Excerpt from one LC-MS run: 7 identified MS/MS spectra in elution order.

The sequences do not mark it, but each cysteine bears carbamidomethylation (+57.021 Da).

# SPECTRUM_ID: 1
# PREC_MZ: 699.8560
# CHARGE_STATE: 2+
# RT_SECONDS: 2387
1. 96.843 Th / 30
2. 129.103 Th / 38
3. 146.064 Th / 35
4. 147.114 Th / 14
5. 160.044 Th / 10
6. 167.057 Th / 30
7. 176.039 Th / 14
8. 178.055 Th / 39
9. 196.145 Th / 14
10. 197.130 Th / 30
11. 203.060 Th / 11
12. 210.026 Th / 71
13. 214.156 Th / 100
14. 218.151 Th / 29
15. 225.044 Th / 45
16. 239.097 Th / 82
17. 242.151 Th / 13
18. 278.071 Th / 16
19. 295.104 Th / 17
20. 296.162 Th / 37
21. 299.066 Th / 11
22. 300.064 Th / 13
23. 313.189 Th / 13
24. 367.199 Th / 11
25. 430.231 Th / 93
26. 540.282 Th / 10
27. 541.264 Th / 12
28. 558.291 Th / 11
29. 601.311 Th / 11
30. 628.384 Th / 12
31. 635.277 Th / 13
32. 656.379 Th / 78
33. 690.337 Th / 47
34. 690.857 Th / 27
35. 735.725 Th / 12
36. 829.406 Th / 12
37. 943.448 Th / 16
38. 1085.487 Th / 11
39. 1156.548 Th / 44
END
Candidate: QIAAANDGVQPDAK picked at isotope +1
Certainty: 99%
Intensity explained: 36%
Precursor neutral mass: 1397.697 Da (M+1 peak)
Peak identities: 147.114 is y1, 218.151 is y2, 430.231 is y4, 558.291 is y5, 829.406 is y8, 943.448 is y9, 242.151 is b2, 313.189 is b3, 129.103 is y1-H2O, 540.282 is y5-H2O, 541.264 is y5-NH3, 296.162 is b3-NH3, 367.199 is b4-NH3, 214.156 is a2

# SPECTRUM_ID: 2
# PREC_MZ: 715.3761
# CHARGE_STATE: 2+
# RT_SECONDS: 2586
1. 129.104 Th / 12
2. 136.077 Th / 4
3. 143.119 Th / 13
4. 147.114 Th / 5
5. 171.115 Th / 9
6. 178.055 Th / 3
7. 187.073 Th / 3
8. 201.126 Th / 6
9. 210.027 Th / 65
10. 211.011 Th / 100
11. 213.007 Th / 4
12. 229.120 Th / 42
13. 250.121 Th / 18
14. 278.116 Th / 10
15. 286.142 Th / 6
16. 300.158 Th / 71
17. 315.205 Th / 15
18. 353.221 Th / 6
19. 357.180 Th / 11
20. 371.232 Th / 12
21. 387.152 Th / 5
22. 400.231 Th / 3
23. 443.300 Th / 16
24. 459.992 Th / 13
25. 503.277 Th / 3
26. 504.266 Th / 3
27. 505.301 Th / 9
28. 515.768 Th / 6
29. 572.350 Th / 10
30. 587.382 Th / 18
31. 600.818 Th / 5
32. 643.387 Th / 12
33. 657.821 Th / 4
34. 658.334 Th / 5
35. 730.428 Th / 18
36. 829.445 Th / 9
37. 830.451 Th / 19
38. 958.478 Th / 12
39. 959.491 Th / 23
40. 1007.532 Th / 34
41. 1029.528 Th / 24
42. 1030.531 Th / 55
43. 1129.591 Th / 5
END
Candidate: IDAVAEDAAEKPAK picked at isotope +2
Certainty: 99%
Intensity explained: 45%
Precursor neutral mass: 1428.738 Da (M+2 peak)
Peak identities: 147.114 is y1, 315.205 is y3, 443.300 is y4, 572.350 is y5, 643.387 is y6, 829.445 is y8, 958.478 is y9, 1029.528 is y10, 229.120 is b2, 300.158 is b3, 129.104 is y1-H2O, 201.126 is a2, 286.142 is int DAV, 357.180 is int DAVA, 387.152 is int AEDA, 830.451 is y8 isotope, 1030.531 is y10 isotope

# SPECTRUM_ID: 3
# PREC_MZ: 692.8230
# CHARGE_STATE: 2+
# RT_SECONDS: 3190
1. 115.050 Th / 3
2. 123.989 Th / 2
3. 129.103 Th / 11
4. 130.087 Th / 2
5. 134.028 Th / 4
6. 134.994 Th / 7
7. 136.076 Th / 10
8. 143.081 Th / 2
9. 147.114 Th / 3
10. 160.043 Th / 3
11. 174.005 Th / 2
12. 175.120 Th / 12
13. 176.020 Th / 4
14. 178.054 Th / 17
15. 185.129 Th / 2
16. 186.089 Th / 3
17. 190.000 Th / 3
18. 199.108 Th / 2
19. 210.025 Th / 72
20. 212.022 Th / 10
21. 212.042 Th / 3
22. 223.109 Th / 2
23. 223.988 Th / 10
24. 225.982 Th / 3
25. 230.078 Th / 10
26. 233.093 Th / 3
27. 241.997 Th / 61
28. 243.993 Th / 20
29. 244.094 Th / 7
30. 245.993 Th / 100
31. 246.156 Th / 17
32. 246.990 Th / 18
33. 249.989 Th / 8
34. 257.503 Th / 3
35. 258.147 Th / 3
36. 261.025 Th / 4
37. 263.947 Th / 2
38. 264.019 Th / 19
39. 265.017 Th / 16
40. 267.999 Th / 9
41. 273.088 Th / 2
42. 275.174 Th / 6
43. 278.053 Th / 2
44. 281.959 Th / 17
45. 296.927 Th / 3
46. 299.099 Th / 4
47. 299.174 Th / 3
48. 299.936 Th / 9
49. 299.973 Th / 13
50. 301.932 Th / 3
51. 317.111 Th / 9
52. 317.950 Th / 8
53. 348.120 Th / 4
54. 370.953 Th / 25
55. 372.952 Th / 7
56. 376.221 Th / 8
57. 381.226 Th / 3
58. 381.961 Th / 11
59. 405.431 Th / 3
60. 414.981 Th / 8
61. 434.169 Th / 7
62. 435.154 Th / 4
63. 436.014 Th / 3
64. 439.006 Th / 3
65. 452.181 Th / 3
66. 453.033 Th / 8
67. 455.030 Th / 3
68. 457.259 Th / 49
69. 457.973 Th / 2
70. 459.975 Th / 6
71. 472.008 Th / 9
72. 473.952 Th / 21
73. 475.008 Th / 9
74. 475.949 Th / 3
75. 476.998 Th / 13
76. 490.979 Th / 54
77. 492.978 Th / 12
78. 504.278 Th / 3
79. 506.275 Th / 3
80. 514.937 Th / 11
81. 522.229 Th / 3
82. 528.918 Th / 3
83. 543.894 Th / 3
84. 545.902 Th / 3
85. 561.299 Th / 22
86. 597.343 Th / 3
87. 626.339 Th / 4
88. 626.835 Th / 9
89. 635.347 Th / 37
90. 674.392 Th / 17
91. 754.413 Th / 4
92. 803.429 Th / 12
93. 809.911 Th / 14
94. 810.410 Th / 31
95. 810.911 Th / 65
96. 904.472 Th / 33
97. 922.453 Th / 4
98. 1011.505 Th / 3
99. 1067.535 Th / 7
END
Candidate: GGDSYTELGGATQK picked at isotope +1
Certainty: 90%
Intensity explained: 14%
Precursor neutral mass: 1383.631 Da (M+1 peak)
Peak identities: 147.114 is y1, 275.174 is y2, 376.221 is y3, 504.278 is y5, 561.299 is y6, 674.392 is y7, 803.429 is y8, 904.472 is y9, 1067.535 is y10, 115.050 is b2, 230.078 is b3, 317.111 is b4, 129.103 is y1-H2O, 130.087 is y1-NH3, 258.147 is y2-NH3, 299.099 is b4-H2O, 136.076 is imm Y

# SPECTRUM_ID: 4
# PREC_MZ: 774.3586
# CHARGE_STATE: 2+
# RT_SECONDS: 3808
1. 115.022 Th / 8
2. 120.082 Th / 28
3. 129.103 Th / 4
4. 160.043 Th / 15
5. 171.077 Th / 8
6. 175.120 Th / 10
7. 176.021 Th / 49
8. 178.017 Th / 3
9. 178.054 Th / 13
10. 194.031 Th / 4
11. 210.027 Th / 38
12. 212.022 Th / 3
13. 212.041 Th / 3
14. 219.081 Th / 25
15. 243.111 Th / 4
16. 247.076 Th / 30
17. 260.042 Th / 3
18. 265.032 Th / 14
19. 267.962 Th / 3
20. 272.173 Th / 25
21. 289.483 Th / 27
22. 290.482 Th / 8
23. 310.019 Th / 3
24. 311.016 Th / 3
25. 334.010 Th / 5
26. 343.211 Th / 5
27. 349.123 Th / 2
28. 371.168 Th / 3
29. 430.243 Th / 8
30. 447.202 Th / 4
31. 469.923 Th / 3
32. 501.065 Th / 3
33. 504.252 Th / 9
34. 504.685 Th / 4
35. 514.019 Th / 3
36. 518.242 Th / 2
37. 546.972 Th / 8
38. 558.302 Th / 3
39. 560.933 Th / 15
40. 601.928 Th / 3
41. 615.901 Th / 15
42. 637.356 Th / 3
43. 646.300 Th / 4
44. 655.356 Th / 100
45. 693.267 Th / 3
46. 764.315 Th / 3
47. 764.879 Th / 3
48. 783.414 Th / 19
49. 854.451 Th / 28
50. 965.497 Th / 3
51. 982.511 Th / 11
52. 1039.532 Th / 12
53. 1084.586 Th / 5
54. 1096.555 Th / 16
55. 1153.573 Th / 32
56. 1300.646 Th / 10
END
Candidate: DMFGGGQAQPQSAPR picked at isotope +1
Certainty: 99%
Intensity explained: 54%
Precursor neutral mass: 1546.703 Da (M+1 peak)
Peak identities: 175.120 is y1, 272.173 is y2, 343.211 is y3, 430.243 is y4, 558.302 is y5, 655.356 is y6, 783.414 is y7, 854.451 is y8, 982.511 is y9, 1039.532 is y10, 1096.555 is y11, 1153.573 is y12, 1300.646 is y13, 247.076 is b2, 693.267 is b7, 219.081 is a2, 243.111 is int GGQ, 120.082 is imm F

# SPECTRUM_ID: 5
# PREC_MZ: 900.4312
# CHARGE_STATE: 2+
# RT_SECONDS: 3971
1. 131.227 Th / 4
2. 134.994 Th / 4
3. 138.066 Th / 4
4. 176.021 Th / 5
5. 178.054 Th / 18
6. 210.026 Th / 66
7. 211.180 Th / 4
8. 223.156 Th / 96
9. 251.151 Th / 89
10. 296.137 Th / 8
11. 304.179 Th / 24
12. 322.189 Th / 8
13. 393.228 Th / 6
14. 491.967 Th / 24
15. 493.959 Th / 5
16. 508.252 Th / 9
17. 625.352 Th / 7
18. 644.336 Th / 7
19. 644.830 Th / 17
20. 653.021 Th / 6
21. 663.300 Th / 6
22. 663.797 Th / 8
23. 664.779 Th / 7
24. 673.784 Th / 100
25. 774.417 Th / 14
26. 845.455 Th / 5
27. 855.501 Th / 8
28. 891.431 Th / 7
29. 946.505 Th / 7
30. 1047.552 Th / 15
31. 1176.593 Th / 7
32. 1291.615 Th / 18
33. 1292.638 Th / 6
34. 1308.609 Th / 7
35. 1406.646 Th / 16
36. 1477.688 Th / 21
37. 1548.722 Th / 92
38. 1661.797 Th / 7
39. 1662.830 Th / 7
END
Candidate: HIAADDETTASLGEAAAR picked at isotope +1
Certainty: 99%
Intensity explained: 57%
Precursor neutral mass: 1798.848 Da (M+1 peak)
Peak identities: 774.417 is y8, 845.455 is y9, 946.505 is y10, 1047.552 is y11, 1176.593 is y12, 1291.615 is y13, 1406.646 is y14, 1477.688 is y15, 1548.722 is y16, 1661.797 is y17, 251.151 is b2, 322.189 is b3, 393.228 is b4, 508.252 is b5, 304.179 is b3-H2O, 223.156 is a2, 891.431 is prec-NH3^2

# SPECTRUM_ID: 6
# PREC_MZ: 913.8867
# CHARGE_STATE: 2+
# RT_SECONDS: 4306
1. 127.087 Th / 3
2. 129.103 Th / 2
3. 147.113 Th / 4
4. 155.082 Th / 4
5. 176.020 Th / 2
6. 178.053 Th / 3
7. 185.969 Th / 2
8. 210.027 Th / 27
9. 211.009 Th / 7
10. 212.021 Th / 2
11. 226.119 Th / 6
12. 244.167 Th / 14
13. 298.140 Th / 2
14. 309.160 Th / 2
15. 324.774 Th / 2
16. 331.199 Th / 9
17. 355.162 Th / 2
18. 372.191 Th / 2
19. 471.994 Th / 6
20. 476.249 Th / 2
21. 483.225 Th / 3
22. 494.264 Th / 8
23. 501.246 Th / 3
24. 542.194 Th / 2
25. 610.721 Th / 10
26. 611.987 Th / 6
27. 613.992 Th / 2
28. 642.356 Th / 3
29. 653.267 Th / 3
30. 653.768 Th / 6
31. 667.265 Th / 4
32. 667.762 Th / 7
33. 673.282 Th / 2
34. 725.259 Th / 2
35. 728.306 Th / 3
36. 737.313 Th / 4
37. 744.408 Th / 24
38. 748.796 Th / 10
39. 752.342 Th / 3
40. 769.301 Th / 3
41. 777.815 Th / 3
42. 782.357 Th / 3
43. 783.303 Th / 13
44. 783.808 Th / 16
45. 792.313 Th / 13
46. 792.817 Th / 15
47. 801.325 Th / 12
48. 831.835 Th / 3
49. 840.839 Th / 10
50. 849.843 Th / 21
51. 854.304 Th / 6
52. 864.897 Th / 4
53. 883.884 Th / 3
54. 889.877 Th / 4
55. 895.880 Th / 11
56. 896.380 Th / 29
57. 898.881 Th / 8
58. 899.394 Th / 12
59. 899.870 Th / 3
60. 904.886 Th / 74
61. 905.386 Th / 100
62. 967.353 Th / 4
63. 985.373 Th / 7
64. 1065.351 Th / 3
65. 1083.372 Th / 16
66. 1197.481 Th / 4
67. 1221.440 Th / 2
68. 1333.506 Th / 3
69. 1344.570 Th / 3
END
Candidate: GPAEQFGENDHIYSPK with a calcium ion in place of two protons (+37.947 Da); the site is not settled
Certainty: 85%
Other candidates: something else (15%)
Precursor neutral mass: 1825.759 Da
Peak identities: 147.113 is y1, 244.167 is y2, 331.199 is y3, 494.264 is y4, 744.408 is y6, 1197.481 is y10, 1344.570 is y11, 155.082 is b2, 226.119 is b3, 355.162 is b4, 483.225 is b5, 854.304 is b8, 1083.372 is b10, 610.721 is b11^2, 1333.506 is b12, 667.265 is b12^2, 748.796 is b13^2, 792.313 is b14^2, 840.839 is b15^2, 129.103 is y1-H2O, 476.249 is y4-H2O, 728.306 is y12-NH3^2, 792.817 is y13-NH3^2, 783.303 is b14-H2O^2, 831.835 is b15-H2O^2, 127.087 is a2, 904.886 is prec-H2O^2, 905.386 is prec-NH3^2, 298.140 is int PAE, 501.246 is int HIYS, 783.808 is b14-H2O^2 isotope

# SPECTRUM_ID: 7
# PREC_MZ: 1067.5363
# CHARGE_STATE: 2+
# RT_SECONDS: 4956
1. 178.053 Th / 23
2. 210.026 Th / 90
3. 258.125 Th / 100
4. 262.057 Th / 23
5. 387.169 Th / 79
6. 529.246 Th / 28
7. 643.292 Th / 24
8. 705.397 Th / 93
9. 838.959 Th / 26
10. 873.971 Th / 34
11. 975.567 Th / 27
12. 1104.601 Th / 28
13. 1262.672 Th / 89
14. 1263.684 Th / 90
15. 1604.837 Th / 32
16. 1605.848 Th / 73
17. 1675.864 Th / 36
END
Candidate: AWEAAGGEVSAEAAKPAAATFK picked at isotope +1
Certainty: 90%
Intensity explained: 82%
Precursor neutral mass: 2133.058 Da (M+1 peak)
Peak identities: 705.397 is y7, 975.567 is y10, 1104.601 is y11, 1262.672 is y13, 1604.837 is y17, 1675.864 is y18, 873.971 is y19^2, 258.125 is b2, 387.169 is b3, 529.246 is b5, 643.292 is b7, 1263.684 is y13 isotope, 1605.848 is y17 isotope

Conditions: Proteins were cut into peptides with trypsin. Data acquired on Q Exactive.